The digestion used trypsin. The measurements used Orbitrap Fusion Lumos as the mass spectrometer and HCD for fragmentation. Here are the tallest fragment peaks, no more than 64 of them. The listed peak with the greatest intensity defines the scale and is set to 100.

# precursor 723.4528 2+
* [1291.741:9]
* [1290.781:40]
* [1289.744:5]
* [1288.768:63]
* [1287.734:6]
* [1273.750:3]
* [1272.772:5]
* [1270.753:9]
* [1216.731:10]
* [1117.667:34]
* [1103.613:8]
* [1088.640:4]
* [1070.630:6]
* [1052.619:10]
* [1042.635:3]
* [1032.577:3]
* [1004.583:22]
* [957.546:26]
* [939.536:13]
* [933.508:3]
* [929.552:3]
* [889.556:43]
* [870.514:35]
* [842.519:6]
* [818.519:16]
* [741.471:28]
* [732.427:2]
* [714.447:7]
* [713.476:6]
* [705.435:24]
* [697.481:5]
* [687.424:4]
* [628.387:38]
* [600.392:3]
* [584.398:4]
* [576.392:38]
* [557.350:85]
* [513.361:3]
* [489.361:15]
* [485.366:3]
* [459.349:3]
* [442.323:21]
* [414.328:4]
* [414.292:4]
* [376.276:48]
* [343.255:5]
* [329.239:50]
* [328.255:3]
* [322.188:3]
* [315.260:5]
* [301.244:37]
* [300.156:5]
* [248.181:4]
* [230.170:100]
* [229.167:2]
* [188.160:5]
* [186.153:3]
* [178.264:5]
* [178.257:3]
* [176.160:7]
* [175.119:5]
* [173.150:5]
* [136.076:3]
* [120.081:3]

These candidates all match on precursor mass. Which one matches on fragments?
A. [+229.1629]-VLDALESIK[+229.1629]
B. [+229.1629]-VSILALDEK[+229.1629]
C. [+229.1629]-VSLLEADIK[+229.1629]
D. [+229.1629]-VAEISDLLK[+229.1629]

The answer is A, [+229.1629]-VLDALESIK[+229.1629]. b and y ions matched: 16 for A, 5 for B, 7 for C and 6 for D.

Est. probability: 99%
Fragment annotation: 230.17 -> tag ion, 557.35 -> b3, 329.24 -> b1, 376.28 -> y1, 889.56 -> y6, 628.39 -> b4, 576.39 -> y3, 301.24 -> a1, 870.51 -> b6, 1117.67 -> y8, 741.47 -> b5, 957.55 -> b7, 705.44 -> y4, 1004.58 -> y7, 442.32 -> b2, 818.52 -> y5, 489.36 -> y2, 939.54 -> b7-H2O, 1052.62 -> b8-H2O, 714.45 -> prec-H2O^2+, 713.48 -> a5, 1070.63 -> b8, 842.52 -> a6, 300.16 -> int(LDA), 414.33 -> a2, 687.42 -> y4-H2O, 600.39 -> a4, 929.55 -> a7, 1042.64 -> a8
Further peaks fit a co-eluting peptide: [+229.1629]-IAVAILEETTR [z=2] - 175.12 -> y1, 414.29 -> b2, 513.36 -> b3, 584.40 -> b4, 697.48 -> b5, 1270.75 -> b10